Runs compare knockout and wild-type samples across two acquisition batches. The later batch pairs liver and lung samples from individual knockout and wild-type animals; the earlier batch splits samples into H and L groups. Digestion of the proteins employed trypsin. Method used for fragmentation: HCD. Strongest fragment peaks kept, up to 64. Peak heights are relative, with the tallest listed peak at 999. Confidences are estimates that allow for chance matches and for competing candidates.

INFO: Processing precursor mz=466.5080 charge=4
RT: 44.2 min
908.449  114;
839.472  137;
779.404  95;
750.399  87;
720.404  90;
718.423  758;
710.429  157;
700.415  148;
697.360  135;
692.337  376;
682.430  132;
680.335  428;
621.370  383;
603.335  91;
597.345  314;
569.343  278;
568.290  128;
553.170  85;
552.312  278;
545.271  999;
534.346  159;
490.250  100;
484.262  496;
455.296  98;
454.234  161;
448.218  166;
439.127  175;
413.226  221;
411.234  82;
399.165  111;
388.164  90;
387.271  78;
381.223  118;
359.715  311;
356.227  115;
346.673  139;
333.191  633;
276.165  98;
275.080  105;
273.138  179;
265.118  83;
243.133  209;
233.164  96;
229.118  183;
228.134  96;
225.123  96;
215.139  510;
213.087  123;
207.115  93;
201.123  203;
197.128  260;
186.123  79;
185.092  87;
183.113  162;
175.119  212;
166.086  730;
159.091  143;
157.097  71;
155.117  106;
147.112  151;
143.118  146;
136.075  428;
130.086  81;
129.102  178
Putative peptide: QLRPSDVEVELLAHTR
Confidence: high
Not ruled out: none found
Modified residues: none; Elemental formula: C80H135N25O26; Calculated monoisotopic mass: 1862.0010 Da; Error: +1.0 ppm; Cleavages seen: 8 of 15; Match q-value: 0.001
Matched peaks: y1 = 175.119 | y2 = 276.165 | y3 = 413.226 | y3^2 = 207.115 | y4 = 484.262 | y5 = 597.345 | y6 = 710.429 | y7 = 839.472 | b6 = 697.360 | y7-H2O^2 = 411.234 | b2-NH3 = 225.123 | b3-NH3 = 381.223 | b6-NH3 = 680.335 | b7-NH3 = 779.404 | b8-NH3 = 908.449 | b8-H2O^2 = 454.234 | b10-H2O^2 = 568.290